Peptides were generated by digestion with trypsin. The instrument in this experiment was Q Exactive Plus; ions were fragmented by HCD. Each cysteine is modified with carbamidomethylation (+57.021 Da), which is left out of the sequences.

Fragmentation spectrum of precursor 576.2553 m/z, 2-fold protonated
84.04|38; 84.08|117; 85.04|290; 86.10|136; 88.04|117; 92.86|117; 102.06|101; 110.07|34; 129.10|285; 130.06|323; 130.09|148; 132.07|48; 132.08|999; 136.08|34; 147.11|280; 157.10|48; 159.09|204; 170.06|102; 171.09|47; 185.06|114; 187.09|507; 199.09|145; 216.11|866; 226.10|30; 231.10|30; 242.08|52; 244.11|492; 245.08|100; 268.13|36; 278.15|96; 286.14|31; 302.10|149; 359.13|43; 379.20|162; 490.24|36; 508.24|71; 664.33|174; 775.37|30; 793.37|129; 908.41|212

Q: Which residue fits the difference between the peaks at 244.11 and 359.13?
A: The two peaks differ by 115.02; this matches aspartate (D), residue mass 115.03.

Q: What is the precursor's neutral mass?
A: 1150.496 Da [(m/z − 1.00728) × 2].

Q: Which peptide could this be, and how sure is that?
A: GWDEGVETMK
Confidence: high, 99%

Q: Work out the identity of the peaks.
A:
84.04 → imm(E-H2O)
84.08 → imm(K-NH3)
88.04 → imm(D)
102.06 → imm(E)
129.10 → y1-H2O
130.09 → y1-NH3
147.11 → y1
157.10 → int(GV)
159.09 → imm(W)
216.11 → a2
226.10 → b2-H2O
231.10 → int(ET)
244.11 → b2
245.08 → int(DE)
278.15 → y2
302.10 → int(DEG)
359.13 → b3
379.20 → y3
490.24 → y4-H2O
508.24 → y4
664.33 → y6
775.37 → y7-H2O
793.37 → y7

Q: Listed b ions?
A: b2 and b3.